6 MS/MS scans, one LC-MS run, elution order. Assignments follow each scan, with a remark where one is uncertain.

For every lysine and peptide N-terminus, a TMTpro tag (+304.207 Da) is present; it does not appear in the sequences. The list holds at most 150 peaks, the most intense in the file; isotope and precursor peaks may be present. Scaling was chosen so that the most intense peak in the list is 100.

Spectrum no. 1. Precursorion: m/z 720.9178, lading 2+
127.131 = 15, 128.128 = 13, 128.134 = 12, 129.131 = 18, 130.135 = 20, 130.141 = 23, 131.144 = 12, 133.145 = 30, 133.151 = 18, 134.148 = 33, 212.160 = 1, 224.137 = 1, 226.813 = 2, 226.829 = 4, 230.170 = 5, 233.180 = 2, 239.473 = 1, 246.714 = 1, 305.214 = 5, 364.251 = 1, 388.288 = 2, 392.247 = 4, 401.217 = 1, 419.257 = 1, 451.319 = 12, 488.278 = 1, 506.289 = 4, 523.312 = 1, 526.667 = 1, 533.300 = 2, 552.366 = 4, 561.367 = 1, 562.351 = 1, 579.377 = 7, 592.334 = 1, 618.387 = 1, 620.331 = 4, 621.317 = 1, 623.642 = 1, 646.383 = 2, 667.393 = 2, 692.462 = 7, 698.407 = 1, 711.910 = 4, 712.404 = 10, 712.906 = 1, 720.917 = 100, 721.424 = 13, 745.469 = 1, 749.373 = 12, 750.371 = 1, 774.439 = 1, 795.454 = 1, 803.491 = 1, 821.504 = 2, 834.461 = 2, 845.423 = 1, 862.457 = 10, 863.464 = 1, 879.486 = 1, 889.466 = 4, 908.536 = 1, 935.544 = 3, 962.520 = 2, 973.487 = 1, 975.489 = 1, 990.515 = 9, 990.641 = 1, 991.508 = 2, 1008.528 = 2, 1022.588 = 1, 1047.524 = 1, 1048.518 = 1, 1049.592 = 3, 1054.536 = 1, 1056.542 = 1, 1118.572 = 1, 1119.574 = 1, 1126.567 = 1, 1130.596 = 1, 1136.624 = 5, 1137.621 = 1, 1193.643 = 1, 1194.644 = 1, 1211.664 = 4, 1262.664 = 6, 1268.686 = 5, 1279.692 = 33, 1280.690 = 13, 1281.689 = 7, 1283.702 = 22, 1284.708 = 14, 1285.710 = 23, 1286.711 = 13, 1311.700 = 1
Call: SNNELQK 90%
Matched peaks: reporter ion (127.13), reporter ion (128.13), reporter ion (128.13), reporter ion (129.13), reporter ion (130.14), reporter ion (130.14), reporter ion (131.14), reporter ion (133.15), reporter ion (133.15), reporter ion (134.15), cleaved tag (305.21), a1 (364.25), b1 (392.25), y1 (451.32), b2-H2O (488.28), b2 (506.29), y2-H2O (561.37), y2-NH3 (562.35), y2 (579.38), a3 (592.33), b3 (620.33), y3 (692.46), p-H2O 2+ (711.91), p-NH3 2+ (712.40), p-NH3 2+ M+1 (712.91), p 2+ (720.92), p 2+ M+1 (721.42), b4 (749.37), b4 M+1 (750.37), y4-H2O (803.49), y4 (821.50), a5 (834.46), b5-NH3 (845.42), b5 (862.46), b5 M+1 (863.46), y5 (935.54), a6 (962.52), b6-NH3 (973.49), b6 (990.52), y6 (1049.59)
Likely interfering peptide: NNLQDTK/2 at m/z 720.92, with b2 (533.30), y2 (552.37), b3 (646.38), y3 (667.39), b4 (774.44), y4 (795.45), b5 (889.47), y5 (908.54)

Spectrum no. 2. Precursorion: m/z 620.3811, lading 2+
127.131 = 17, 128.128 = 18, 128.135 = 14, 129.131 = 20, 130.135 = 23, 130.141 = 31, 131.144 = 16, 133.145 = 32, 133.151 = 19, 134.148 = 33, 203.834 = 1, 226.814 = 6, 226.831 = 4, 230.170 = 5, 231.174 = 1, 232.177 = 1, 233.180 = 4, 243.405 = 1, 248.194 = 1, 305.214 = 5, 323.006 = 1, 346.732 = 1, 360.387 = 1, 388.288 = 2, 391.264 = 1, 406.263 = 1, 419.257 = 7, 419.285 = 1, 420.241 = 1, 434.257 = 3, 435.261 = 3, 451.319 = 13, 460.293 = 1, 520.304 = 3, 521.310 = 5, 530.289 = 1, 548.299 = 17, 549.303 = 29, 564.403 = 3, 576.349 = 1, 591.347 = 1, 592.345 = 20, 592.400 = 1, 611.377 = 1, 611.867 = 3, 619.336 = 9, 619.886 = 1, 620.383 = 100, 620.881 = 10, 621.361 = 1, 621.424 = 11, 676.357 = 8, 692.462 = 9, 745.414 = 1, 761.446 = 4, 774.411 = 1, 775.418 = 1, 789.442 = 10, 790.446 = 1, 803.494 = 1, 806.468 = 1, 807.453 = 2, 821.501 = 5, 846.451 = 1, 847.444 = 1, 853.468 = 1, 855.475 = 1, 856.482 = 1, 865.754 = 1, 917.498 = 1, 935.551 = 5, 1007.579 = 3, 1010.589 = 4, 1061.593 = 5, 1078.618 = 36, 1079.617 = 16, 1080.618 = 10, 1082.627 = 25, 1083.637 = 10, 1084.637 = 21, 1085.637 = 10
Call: no reliable match

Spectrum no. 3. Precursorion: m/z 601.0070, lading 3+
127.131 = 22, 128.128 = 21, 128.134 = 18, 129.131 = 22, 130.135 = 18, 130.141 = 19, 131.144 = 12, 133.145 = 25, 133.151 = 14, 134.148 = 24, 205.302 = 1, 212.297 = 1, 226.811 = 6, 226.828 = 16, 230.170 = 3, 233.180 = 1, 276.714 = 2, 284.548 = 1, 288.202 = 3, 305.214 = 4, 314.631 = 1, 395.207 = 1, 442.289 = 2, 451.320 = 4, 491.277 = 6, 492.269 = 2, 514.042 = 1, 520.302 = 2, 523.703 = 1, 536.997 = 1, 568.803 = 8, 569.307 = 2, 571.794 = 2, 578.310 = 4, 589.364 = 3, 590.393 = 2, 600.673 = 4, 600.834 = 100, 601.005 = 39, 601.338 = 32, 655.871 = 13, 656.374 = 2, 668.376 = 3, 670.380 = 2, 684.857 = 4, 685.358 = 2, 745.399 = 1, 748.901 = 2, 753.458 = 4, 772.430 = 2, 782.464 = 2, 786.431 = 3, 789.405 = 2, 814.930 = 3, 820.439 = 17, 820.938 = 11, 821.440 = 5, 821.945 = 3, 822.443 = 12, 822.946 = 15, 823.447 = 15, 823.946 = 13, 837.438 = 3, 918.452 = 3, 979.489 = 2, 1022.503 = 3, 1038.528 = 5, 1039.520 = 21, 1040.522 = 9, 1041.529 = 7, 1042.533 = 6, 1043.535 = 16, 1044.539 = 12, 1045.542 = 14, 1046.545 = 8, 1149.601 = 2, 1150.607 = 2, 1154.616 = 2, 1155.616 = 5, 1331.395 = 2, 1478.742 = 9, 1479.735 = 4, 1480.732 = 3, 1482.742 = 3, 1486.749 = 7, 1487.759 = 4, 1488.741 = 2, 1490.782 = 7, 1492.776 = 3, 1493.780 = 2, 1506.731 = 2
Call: ADSPNEIYRK 75% / other 25%
Matched peaks: reporter ion (127.13), reporter ion (128.13), reporter ion (128.13), reporter ion (129.13), reporter ion (130.14), reporter ion (130.14), reporter ion (131.14), reporter ion (133.15), reporter ion (133.15), reporter ion (134.15), cleaved tag (305.21), y4 2+ (442.29), y1 (451.32), b2 (491.28), b3 (578.31), y2-NH3 (590.39), p 3+ (601.01), p 3+ M+1 (601.34), y8 2+ (655.87), y8 2+ M+1 (656.37), y3-NH3 (753.46), b5 (789.41), b6 (918.45)

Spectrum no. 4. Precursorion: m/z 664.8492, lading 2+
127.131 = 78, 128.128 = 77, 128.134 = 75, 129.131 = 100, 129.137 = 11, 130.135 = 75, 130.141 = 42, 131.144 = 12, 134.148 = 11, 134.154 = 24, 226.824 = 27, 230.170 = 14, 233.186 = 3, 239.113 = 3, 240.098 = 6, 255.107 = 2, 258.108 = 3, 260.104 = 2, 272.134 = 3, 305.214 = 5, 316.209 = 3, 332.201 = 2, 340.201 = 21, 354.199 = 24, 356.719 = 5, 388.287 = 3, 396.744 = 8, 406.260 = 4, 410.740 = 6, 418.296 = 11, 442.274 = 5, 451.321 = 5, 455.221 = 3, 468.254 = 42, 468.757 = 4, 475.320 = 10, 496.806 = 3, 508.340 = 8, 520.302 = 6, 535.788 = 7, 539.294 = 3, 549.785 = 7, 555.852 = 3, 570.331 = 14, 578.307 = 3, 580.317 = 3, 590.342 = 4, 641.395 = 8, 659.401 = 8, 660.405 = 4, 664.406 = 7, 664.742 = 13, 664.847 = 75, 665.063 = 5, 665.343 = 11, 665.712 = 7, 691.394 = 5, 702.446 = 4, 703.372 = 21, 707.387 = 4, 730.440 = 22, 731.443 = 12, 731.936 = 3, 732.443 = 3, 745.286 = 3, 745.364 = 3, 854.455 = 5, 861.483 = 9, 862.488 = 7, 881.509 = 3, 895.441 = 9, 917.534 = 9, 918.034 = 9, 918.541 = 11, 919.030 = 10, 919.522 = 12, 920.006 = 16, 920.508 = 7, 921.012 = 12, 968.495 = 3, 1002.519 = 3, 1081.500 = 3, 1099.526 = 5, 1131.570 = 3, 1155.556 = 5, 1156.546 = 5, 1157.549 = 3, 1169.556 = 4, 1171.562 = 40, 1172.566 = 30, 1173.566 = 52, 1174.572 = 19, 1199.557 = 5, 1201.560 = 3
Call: EGVTYWNR 55% / other 45%
Matched peaks: reporter ion (127.13), reporter ion (128.13), reporter ion (128.13), reporter ion (129.13), reporter ion (129.14), reporter ion (130.14), reporter ion (130.14), reporter ion (131.14), reporter ion (134.15), reporter ion (134.15), y2-NH3 (272.13), cleaved tag (305.21), a1 (406.26), b3 (590.34), p 2+ (664.85), p 2+ M+1 (665.34), b4 (691.39), b5 (854.46), y7 (895.44)

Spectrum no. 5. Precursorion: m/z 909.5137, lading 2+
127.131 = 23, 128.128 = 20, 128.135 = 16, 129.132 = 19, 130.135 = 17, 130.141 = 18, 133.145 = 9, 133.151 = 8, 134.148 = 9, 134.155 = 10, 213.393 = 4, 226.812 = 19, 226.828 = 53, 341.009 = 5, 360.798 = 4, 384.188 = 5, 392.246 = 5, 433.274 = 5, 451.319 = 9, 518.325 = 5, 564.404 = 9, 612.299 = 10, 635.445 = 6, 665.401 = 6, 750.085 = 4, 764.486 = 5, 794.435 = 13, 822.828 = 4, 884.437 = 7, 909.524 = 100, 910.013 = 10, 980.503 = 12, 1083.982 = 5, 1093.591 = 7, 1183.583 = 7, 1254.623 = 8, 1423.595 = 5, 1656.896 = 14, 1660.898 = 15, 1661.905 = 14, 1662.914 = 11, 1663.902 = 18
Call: SFTEDGLEALK 90%
Matched peaks: reporter ion (127.13), reporter ion (128.13), reporter ion (128.14), reporter ion (129.13), reporter ion (130.14), reporter ion (130.14), reporter ion (133.15), reporter ion (133.15), reporter ion (134.15), reporter ion (134.16), b1 (392.25), y1 (451.32), y2 (564.40), y3 (635.45), y4 (764.49), b5 (884.44), b8 (1183.58), b9 (1254.62)

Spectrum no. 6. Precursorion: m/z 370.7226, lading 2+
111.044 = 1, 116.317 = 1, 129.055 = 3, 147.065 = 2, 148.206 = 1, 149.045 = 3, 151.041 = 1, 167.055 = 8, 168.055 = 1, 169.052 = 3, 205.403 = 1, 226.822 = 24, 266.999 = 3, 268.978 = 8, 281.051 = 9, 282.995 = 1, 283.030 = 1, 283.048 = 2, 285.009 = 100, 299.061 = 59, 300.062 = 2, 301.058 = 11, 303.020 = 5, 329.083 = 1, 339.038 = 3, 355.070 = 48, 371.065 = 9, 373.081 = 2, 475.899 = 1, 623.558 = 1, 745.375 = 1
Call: unidentified

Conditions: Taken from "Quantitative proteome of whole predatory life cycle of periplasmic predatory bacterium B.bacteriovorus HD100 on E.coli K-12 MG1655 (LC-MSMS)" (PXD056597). The sample comes from Bdellovibrio bacteriovorus HD100. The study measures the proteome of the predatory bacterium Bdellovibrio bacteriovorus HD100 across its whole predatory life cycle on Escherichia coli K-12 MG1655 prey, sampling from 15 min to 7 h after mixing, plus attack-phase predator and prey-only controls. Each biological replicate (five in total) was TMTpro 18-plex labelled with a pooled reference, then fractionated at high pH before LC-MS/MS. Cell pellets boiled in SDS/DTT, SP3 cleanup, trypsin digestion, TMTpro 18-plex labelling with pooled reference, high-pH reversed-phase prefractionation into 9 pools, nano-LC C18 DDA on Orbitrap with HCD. The sample: strain: HD100 and K-12 MG1655; material: cell pellet; genotype: wild type; medium: Ca/HEPES buffer. Protease used: trypsin. For these measurements the instrument was Orbitrap Fusion Lumos.